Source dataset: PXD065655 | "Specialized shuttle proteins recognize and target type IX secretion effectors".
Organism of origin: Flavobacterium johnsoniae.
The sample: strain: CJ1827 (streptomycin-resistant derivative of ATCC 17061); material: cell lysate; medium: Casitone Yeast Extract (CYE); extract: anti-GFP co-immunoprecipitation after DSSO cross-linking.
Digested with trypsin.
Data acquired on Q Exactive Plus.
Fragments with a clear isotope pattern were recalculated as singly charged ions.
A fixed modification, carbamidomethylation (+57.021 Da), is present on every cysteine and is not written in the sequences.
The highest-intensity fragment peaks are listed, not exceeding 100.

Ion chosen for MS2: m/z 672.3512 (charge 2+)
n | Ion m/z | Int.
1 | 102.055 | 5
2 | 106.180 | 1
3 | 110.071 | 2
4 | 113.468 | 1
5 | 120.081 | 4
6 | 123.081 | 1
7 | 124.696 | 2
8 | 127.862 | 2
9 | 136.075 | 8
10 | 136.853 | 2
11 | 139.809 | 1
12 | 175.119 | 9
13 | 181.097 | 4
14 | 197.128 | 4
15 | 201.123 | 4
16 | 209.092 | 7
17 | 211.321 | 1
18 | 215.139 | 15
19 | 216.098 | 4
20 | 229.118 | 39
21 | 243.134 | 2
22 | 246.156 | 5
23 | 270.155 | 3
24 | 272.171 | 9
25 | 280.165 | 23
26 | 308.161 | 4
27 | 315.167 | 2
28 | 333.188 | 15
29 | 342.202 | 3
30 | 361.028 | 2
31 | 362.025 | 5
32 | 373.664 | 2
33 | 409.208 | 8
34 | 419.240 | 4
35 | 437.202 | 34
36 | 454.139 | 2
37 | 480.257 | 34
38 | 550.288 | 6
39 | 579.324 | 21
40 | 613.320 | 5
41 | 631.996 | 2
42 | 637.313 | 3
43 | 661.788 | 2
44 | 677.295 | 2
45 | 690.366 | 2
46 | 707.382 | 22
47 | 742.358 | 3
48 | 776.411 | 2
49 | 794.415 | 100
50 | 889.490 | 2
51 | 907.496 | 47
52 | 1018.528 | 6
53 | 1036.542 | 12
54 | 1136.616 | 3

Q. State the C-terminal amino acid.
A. R, arginine.

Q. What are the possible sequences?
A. [Gln->pyro-Glu]-QPVELSQVFSAR
Certainty: 0.99

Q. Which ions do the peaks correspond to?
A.
m/z 102.055: imm. E
m/z 120.081: imm. F
m/z 175.119: y1
m/z 181.097: a2
m/z 197.128: internal PV
m/z 201.123: internal LS
m/z 209.092: b2
m/z 215.139: internal EL-CO
m/z 216.098: internal SQ
m/z 229.118: internal VE
m/z 243.134: internal EL
m/z 246.156: y2
m/z 280.165: a3
m/z 308.161: b3
m/z 315.167: internal SQV
m/z 333.188: y3
m/z 342.202: internal VEL
m/z 409.208: a4
m/z 437.202: b4
m/z 480.257: y4
m/z 550.288: b5
m/z 579.324: y5
m/z 637.313: b6
m/z 707.382: y6
m/z 776.411: y7-H2O
m/z 794.415: y7
m/z 889.490: y8-H2O
m/z 907.496: y8
m/z 1018.528: y9-H2O
m/z 1036.542: y9

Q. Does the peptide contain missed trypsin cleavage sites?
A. Zero.